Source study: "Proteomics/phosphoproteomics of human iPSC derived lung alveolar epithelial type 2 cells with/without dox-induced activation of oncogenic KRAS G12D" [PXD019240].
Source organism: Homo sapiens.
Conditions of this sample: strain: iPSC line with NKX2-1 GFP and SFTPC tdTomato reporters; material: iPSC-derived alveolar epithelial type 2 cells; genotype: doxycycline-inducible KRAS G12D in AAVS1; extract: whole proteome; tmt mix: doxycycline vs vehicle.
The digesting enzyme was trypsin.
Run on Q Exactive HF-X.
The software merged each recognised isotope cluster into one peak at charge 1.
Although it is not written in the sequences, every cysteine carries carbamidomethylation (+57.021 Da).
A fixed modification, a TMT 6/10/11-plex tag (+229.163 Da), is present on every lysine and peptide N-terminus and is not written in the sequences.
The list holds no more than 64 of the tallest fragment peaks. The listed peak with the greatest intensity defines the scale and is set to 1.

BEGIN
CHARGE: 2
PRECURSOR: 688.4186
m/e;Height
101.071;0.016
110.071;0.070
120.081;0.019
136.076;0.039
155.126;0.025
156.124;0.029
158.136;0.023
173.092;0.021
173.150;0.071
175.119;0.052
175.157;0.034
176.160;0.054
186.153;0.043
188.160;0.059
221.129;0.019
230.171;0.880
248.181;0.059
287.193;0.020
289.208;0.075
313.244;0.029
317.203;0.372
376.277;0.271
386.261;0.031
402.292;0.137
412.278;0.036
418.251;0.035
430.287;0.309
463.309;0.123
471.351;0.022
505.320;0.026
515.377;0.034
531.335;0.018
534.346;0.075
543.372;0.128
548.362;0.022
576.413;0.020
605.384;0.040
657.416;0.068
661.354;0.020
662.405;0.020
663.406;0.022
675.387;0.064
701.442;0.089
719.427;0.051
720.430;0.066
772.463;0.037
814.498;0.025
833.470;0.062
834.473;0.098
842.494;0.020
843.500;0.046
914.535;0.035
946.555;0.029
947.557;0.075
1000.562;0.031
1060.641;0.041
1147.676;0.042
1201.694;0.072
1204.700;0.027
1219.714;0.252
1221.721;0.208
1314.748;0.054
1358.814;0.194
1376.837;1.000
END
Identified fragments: tag ion = 230.171 | a1 = 289.208 | b1 = 317.203 | y1 = 376.277 | a2 = 402.292 | b2-H2O = 412.278 | b2 = 430.287 | y2 = 463.309 | a3 = 515.377 | y3 = 534.346 | b3 = 543.372 | y4 = 605.384 | b4 = 657.416 | y5 = 662.405 | y6 = 719.427 | a7 = 814.498 | y7 = 833.470 | b7 = 842.494 | y8 = 946.555 | b9 = 1000.562
Ranking:
* SIINGGAASK: very high
Theoretical neutral mass: 1374.8237 Da
Backbone bonds with an ion: 9 of 9
Protein match: Partitioning defective 3 homolog (PARD3, Q8TEW0)
Residues: 623-632
Taxon: Homo sapiens
Observed mass: 1374.823 Da
Stretches of unproven order: none